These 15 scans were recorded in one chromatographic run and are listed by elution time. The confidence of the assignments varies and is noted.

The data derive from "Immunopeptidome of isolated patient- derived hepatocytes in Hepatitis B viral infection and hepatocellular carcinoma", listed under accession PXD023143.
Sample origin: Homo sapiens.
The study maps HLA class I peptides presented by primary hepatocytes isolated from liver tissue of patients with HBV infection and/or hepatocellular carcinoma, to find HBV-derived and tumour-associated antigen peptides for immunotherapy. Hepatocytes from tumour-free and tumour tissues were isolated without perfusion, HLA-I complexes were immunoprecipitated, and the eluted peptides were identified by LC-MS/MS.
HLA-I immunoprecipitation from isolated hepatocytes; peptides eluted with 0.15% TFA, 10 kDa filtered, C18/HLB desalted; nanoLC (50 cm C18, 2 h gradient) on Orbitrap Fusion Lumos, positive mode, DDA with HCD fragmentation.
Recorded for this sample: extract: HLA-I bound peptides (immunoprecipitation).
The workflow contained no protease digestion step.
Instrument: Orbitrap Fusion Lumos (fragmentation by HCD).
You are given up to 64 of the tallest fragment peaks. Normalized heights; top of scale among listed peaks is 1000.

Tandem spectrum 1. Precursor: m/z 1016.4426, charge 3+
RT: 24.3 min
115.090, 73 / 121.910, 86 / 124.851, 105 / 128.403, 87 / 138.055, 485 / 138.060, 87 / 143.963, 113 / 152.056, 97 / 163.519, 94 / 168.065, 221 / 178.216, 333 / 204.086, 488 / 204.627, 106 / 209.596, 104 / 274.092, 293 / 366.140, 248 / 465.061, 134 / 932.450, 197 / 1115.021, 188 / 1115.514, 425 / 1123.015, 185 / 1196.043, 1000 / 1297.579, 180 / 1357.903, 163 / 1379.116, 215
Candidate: none found

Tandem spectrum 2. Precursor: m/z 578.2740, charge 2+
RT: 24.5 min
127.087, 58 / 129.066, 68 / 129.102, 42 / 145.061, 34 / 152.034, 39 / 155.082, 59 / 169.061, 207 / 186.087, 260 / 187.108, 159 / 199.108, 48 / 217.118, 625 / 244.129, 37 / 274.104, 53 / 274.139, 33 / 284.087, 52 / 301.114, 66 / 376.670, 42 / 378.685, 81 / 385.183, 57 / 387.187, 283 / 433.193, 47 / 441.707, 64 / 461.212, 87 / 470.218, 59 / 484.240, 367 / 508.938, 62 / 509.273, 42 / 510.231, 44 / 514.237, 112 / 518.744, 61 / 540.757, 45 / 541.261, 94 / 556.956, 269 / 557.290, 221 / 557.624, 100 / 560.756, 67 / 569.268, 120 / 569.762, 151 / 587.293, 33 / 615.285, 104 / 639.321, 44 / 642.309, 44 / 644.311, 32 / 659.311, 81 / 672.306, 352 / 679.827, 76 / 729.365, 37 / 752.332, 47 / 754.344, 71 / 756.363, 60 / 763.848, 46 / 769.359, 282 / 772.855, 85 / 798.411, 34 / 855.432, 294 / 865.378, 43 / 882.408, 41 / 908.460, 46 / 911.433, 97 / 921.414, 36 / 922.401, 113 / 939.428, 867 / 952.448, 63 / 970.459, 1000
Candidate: unidentified

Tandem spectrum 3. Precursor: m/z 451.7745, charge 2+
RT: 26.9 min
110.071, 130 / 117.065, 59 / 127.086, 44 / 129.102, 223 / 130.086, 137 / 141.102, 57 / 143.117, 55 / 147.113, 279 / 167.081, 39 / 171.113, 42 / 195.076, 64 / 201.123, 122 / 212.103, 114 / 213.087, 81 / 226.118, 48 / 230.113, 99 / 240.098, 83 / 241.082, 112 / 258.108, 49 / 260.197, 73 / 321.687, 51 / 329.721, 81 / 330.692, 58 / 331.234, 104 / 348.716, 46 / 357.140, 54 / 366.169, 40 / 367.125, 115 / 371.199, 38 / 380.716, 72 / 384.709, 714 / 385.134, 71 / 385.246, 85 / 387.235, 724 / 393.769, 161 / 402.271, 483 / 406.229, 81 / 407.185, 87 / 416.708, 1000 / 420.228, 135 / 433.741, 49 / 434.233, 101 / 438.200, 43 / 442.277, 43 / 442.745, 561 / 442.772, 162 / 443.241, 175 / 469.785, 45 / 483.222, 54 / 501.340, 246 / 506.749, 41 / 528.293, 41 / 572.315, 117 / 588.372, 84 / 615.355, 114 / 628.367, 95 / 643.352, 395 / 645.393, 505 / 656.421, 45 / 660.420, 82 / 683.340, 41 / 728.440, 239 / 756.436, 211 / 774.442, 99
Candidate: RGTSVAAIK - almost certain, 98%
Matched intensity: 30%
Labelled peaks: y1 (147.113), y2 (260.197), y3 (331.234), y4 (402.271), y5 (501.340), y6 (588.372), b6 (572.315), b7 (643.352), b8 (756.436), y1-H2O (129.102), y1-NH3 (130.086), y4-NH3 (385.246), a7 (615.355), a8 (728.440), prec-H2O^2+ (442.772)

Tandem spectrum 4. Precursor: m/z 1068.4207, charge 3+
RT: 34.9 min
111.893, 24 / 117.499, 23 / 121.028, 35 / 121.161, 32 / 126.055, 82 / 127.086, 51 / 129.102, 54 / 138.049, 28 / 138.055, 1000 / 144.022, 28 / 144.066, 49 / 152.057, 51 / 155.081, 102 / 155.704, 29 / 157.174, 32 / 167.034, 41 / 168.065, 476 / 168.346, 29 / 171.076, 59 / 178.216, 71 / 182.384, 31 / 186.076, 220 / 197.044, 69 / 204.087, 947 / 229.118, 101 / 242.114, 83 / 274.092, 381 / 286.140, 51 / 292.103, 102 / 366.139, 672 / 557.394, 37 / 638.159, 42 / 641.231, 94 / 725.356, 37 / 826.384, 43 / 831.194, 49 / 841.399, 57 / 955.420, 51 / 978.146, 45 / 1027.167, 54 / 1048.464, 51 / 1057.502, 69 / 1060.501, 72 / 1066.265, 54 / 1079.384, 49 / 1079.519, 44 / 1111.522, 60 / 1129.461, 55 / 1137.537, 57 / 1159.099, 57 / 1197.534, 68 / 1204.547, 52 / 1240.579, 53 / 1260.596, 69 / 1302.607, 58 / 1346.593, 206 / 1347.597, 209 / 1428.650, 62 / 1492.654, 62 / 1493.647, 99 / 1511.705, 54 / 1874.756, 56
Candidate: none found

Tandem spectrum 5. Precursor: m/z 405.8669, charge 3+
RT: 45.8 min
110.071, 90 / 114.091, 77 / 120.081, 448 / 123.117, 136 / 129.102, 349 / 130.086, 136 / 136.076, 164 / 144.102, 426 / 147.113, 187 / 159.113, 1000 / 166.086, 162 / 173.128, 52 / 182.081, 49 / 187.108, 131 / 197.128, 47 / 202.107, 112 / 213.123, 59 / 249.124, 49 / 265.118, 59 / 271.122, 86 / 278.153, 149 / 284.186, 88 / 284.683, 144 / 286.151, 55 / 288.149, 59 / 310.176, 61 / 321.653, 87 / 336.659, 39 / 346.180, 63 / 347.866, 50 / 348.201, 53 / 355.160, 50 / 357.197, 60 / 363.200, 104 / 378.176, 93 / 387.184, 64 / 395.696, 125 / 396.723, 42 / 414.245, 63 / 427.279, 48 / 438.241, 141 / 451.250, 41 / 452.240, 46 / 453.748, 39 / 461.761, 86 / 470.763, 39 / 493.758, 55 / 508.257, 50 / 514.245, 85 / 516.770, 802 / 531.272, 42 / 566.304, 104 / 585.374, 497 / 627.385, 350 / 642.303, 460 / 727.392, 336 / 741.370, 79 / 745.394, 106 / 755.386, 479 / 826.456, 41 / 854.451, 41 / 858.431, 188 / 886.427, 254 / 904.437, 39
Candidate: no reliable match

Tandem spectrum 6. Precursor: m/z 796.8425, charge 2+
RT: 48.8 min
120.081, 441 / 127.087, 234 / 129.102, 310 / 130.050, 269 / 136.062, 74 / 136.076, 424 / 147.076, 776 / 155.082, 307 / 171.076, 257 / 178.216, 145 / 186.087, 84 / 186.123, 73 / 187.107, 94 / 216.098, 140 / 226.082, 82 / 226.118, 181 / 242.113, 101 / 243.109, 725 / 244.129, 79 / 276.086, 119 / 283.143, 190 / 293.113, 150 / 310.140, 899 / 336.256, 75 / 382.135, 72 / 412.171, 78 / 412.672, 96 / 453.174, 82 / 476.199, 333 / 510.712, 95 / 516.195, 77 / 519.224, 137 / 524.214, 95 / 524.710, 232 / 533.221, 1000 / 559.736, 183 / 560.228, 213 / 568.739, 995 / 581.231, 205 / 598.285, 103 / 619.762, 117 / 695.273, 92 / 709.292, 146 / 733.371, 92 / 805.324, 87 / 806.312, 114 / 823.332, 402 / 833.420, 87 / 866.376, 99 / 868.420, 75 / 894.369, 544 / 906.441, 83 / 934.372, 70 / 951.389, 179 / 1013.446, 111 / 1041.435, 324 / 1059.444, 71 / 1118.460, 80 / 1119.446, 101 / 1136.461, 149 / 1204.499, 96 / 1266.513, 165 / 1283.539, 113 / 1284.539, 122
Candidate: unidentified

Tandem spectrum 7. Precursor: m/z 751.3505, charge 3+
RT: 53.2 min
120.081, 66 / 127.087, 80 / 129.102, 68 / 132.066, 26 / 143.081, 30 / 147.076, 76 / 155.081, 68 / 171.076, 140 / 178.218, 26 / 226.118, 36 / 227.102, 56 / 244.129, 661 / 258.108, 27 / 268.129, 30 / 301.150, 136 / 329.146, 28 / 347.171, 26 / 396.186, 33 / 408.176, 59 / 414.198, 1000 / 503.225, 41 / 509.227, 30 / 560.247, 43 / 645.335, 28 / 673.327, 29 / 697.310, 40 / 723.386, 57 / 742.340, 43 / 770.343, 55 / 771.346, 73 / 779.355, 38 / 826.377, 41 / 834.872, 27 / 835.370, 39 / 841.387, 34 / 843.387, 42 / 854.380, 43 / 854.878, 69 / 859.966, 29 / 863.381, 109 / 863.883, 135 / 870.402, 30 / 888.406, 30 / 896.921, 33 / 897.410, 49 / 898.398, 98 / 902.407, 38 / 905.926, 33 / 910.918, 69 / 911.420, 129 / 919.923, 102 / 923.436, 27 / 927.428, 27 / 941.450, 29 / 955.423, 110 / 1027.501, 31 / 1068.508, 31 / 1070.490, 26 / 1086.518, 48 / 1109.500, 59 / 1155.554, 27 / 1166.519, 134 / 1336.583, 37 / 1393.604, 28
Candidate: no peptide assigned

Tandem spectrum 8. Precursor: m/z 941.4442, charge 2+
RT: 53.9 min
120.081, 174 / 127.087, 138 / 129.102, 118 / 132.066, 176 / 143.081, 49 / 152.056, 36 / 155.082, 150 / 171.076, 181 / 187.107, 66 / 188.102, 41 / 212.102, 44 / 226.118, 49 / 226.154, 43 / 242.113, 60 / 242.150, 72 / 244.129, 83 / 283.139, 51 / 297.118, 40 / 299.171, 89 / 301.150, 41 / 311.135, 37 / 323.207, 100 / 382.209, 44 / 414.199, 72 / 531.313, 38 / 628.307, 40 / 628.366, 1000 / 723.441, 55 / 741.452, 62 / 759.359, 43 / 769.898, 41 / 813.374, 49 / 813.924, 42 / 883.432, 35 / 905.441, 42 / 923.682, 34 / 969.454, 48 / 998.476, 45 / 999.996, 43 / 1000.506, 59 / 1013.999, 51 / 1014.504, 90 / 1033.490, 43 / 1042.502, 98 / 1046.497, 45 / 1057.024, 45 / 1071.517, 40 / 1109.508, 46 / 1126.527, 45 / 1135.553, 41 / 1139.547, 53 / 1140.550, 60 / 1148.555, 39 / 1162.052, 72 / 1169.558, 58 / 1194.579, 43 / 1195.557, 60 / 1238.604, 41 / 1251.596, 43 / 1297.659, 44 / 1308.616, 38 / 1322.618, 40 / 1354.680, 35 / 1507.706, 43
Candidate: none found

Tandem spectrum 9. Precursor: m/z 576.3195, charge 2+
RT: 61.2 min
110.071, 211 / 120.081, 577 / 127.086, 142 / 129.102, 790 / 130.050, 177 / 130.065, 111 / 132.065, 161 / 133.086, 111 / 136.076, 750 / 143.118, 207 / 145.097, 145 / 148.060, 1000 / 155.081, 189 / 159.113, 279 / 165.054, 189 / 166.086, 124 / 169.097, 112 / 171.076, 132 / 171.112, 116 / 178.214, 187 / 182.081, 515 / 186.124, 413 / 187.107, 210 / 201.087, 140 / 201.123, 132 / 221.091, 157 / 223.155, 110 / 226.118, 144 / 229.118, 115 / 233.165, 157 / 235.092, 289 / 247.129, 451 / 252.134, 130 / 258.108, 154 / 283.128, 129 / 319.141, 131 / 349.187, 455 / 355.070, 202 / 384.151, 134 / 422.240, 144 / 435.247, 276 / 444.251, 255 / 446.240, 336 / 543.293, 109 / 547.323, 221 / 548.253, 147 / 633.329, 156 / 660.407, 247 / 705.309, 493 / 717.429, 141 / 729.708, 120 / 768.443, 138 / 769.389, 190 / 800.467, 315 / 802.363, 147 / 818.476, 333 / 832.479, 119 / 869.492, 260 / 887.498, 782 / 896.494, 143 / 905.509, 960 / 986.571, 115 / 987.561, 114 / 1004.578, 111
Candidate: YGVKVLGTSVE - almost certain, 99%
Matched intensity: 38%
Labelled peaks: y1 (148.060), y2 (247.129), y8 (832.479), b2 (221.091), b5 (547.323), b6 (660.407), b7 (717.429), b8 (818.476), b9 (905.509), b10 (1004.578), y1-H2O (130.050), y2-H2O (229.118), b8-H2O (800.467), b9-H2O (887.498), b9-H2O^2+ (444.251), b10-H2O (986.571), imm Y (136.076)

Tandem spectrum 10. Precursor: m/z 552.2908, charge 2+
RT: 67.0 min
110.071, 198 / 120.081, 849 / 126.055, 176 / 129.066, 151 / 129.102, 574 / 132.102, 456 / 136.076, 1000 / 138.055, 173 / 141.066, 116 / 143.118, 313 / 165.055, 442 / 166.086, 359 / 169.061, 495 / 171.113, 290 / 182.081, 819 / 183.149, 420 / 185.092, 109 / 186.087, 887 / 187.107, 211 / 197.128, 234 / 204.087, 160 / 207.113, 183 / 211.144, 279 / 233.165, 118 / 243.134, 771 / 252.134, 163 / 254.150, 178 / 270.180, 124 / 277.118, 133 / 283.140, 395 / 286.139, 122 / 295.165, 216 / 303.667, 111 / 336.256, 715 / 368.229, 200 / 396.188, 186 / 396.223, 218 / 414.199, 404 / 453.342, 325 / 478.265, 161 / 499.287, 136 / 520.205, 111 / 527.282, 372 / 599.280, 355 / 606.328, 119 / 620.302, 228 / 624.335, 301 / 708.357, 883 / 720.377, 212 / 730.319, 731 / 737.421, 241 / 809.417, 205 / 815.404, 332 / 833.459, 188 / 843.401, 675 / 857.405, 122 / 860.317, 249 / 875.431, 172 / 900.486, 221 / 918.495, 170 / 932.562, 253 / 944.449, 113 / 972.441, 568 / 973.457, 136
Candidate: GQPLPSTQLY - highly likely, 85%
Matched intensity: 34%
Labelled peaks: y1 (182.081), y2 (295.165), y6 (708.357), y8 (918.495), b2 (186.087), b3 (283.140), b4 (396.223), b8 (809.417), y8-H2O (900.486), b2-NH3 (169.061), a4 (368.229), internal PST (286.139), internal PSTQ (414.199), internal PSTQL (527.282), internal PLPSTQ (624.335), imm Y (136.076)

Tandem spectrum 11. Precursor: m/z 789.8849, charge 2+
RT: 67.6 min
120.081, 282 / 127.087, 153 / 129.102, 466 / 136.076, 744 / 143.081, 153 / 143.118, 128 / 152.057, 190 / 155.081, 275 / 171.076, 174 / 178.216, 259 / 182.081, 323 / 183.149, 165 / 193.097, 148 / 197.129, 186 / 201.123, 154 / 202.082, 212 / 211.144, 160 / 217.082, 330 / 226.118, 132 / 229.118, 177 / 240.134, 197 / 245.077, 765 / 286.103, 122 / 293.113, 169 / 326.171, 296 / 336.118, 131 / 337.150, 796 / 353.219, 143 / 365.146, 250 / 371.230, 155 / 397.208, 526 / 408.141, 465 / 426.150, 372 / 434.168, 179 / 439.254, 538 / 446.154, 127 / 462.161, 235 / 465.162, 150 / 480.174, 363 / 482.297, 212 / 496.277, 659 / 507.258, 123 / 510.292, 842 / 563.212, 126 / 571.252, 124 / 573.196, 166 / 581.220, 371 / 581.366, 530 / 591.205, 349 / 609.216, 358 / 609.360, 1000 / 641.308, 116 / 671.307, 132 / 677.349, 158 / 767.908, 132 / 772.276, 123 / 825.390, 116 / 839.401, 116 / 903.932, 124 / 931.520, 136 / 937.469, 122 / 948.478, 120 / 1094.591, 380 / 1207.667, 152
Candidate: unknown

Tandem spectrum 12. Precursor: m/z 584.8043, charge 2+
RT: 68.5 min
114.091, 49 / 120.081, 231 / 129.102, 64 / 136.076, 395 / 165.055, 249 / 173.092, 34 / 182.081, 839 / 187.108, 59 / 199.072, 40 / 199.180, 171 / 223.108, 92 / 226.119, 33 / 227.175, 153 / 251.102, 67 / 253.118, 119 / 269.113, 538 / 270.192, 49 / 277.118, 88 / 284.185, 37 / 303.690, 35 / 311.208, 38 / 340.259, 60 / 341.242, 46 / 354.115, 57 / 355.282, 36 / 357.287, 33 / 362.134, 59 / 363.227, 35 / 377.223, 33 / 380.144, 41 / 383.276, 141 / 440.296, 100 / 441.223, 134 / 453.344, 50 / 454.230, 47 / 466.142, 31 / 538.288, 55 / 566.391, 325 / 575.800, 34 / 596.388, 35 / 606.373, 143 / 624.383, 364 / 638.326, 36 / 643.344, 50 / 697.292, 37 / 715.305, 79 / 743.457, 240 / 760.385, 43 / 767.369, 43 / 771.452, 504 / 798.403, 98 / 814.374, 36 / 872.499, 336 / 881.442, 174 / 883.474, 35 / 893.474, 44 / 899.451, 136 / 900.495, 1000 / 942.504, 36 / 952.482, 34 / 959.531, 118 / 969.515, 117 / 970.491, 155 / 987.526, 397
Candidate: RLLGPSFESY - almost certain, 98%
Matched intensity: 71%
Labelled peaks: y1 (182.081), y2 (269.113), b2 (270.192), b3 (383.276), b4 (440.296), b6 (624.383), b7 (771.452), b8 (900.495), b9 (987.526), y2-H2O (251.102), y3-H2O (380.144), b6-H2O (606.373), b6-H2O^2+ (303.690), b7-H2O^2+ (377.223), b8-NH3 (883.474), b9-H2O (969.515), b9-NH3 (970.491), a3 (355.282), a6 (596.388), a7 (743.457), a8 (872.499), a9 (959.531), prec-H2O^2+ (575.800), internal LL-CO (199.180), internal LL (227.175), internal FE (277.118), imm F (120.081), imm Y (136.076)

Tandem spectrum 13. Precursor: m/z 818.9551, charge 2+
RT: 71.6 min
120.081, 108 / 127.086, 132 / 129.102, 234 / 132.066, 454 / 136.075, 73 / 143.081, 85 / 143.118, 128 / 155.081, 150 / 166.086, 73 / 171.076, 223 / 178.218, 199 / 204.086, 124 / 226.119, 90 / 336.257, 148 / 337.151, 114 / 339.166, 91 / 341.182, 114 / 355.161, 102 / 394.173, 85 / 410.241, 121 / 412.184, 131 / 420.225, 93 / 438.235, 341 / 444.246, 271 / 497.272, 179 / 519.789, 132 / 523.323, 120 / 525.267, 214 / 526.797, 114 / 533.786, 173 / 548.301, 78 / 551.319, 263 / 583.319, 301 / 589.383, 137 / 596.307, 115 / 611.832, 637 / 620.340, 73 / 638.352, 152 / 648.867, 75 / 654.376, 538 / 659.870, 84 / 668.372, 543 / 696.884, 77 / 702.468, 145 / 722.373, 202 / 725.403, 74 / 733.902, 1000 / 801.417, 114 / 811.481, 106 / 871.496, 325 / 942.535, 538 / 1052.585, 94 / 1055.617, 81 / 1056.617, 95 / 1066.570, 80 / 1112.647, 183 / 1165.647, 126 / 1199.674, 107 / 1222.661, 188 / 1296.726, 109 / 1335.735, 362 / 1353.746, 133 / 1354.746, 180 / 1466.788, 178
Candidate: unknown

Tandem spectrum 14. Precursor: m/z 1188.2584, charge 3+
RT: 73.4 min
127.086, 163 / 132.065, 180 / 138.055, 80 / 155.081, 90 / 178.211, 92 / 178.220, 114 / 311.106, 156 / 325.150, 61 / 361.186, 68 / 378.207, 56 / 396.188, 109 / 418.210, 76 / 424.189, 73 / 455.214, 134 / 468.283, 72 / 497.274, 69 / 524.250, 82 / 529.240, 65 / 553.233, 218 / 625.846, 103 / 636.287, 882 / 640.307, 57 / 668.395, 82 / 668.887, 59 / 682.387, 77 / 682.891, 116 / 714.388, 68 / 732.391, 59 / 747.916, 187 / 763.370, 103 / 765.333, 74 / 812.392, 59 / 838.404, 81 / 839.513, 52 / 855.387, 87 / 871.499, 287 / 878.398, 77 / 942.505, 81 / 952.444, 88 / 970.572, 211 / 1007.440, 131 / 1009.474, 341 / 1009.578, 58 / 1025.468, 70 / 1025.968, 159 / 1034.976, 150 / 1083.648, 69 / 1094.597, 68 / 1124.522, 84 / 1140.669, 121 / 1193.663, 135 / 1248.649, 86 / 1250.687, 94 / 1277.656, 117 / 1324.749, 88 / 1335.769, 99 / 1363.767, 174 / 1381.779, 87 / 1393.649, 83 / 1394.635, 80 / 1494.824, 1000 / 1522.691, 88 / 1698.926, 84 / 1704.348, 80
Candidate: unknown

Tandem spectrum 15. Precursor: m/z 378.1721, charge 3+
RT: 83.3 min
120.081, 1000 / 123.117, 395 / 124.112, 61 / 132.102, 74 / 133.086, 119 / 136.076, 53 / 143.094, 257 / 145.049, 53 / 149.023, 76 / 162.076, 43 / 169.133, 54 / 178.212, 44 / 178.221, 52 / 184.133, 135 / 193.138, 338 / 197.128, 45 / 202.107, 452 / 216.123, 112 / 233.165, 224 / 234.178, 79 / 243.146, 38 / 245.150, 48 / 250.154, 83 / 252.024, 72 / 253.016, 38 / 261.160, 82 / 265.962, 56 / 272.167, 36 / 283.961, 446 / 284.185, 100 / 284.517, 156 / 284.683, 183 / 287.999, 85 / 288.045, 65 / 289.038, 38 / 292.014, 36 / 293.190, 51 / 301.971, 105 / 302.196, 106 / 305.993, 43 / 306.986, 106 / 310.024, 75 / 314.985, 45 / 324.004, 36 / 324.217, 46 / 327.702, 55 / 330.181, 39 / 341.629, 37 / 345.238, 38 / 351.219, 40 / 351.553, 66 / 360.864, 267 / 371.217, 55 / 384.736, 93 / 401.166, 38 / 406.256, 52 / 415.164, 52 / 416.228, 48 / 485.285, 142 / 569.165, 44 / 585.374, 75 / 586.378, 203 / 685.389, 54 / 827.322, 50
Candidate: not identified